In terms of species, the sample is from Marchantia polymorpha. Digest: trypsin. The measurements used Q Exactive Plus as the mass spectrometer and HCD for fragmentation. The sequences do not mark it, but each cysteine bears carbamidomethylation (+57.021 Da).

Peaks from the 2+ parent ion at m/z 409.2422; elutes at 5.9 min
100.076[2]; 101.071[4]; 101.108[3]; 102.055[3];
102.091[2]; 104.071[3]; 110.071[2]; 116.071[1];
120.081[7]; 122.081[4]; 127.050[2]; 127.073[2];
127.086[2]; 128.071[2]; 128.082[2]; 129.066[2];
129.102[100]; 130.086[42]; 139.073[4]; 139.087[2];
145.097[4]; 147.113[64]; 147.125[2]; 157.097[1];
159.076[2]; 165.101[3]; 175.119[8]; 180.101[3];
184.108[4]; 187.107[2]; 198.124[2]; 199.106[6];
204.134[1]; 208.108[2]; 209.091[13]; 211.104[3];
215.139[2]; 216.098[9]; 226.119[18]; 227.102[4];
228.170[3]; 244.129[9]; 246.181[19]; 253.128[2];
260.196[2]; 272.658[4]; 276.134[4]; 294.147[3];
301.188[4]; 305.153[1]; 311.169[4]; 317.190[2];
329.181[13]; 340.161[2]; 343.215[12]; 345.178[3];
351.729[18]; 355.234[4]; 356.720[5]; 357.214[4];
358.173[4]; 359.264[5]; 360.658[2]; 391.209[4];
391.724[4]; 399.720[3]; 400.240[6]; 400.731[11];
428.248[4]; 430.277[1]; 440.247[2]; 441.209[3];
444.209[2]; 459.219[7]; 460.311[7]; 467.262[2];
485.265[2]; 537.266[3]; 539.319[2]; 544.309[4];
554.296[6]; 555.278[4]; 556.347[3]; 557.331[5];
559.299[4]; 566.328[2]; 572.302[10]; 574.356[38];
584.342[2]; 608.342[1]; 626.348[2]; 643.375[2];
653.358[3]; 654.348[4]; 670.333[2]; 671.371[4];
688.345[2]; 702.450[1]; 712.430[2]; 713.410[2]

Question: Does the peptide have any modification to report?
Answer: No, nothing to report.

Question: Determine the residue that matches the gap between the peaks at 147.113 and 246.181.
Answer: The gap comes to 99.068. The residue that fits is valine (V), residue mass 99.068.

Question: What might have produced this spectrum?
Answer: DKNTLVK (prob. 99%)

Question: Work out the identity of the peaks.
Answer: y1+ 147.11; y2+ 246.18; y3+ 359.26; y4+ 460.31; y5+ 574.36; y6+ 702.45; y6++ 351.73; b2+ 244.13; b3+ 358.17; b4+ 459.22; b5+ 572.30; b6+ 671.37; y1-H2O+ 129.10; y1-NH3+ 130.09; y2-H2O+ 228.17; y5-H2O+ 556.35; y5-NH3+ 557.33; y6-NH3++ 343.22; b2-H2O+ 226.12; b2-NH3+ 227.10; b3-H2O+ 340.16; b4-H2O+ 441.21; b5-H2O+ 554.30; b5-NH3+ 555.28; b6-H2O+ 653.36; b6-NH3+ 654.35; a5+ 544.31; a6+ 643.38; parent-H2O++ 400.24; parent-NH3++ 400.73; TL internal 215.14; NT internal 216.10; NTL-H2O internal 311.17; NTL internal 329.18; NTLV internal 428.25; immonium K 101.11